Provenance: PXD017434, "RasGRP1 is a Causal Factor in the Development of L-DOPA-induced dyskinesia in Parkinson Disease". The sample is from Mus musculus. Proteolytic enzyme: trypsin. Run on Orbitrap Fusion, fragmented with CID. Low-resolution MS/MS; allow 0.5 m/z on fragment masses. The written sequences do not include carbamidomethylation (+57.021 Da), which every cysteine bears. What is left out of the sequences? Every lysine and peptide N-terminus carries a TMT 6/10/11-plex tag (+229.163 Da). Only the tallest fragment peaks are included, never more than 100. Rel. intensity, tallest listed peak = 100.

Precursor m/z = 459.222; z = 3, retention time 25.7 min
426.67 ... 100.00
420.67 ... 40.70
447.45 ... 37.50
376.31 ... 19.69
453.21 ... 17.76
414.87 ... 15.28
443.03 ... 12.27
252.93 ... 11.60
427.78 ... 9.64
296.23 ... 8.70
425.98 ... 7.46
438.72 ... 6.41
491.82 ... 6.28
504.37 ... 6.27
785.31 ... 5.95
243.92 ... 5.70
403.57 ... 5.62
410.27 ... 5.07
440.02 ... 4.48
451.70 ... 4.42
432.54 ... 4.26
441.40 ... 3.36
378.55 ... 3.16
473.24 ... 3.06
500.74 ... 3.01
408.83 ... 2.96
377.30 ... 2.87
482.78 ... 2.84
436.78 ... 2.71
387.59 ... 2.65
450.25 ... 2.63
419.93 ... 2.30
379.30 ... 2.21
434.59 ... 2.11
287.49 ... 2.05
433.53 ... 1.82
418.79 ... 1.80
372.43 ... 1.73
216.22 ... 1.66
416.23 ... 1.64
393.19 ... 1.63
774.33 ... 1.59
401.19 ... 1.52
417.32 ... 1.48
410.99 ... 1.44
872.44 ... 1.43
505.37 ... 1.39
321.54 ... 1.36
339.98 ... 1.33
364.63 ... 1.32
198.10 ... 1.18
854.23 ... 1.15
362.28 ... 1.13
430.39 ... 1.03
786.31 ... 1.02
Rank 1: ADS(+79.97)DSSQK (prob. 90%) or ADSDS(+79.97)SQK (prob. 5%)
Molecular formula: C47[13C]8H93N12[15N]2O24P
Monoisotopic mass: 1374.6434 Da
Explained intensity: 48%
From protein: Rho guanine nucleotide exchange factor 2 (Arhgef2, Q60875)
Residues the ladder does not order: A1-S5
Matched peaks (top candidate):
426.67	p-H3PO4+++
376.31	y1
453.21	p-H2O+++
252.93	y2++
296.23	y3++
491.82	b7-H2O++
504.37	y2
785.31	b5
451.70	b7-H3PO4++
500.74	b7++
377.30	y1 isotope
436.78	b6++
774.33	b6-H3PO4
505.37	y2 isotope
786.31	b5 isotope